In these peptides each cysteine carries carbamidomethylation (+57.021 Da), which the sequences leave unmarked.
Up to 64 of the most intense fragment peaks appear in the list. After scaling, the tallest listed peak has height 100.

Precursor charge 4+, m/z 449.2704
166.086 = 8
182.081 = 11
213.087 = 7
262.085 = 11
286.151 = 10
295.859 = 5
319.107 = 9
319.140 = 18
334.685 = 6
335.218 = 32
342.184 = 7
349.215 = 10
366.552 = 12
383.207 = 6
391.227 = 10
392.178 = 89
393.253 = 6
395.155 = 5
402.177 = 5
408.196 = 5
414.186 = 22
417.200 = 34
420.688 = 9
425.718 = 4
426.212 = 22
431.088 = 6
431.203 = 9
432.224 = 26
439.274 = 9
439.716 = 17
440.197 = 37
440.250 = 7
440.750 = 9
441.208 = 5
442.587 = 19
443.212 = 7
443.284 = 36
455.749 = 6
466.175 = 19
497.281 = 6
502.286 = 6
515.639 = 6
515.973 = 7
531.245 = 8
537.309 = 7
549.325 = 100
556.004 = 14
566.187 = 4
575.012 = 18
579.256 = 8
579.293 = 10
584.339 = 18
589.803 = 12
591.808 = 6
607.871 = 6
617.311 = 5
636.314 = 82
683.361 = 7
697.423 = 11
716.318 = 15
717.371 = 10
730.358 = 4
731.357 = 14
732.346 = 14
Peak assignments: 443.28 = y7++, 295.86 = y7+++, 549.33 = y9++ +PD, 366.55 = y9+++, 556.00 = y14+++, 575.01 = y15+++ +G, 584.34 = b6, 697.42 = b7 +I, 349.22 = b7++
Candidates: {"AGVEKVIPDIRKRAEL": "90%"}
Elemental formula: C79H140N24O23
Calculated mass: 1793.0523 Da
Mass error: +0.1 ppm
Backbone bonds with an ion: 5 of 15
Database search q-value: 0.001
From protein: Amine oxidase domain-containing protein (CHLRE_16g674950v5, A8J3K3)
Residues the ladder does not order: V3-V6, P8-D9, I10-L16

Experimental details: Sample species: Chlamydomonas reinhardtii. Sample details: run type: fraction series; strain: UTEX 90; material: whole-cell native extract; treatment: DSSO crosslinking (0.5 mM, 1 hour); extract: size exclusion chromatography fraction of native extract; fraction: SEC fraction 15. Digestion: chymotrypsin. The peptide ions were fragmented by CID; the mass spectrometer was Orbitrap Fusion Lumos.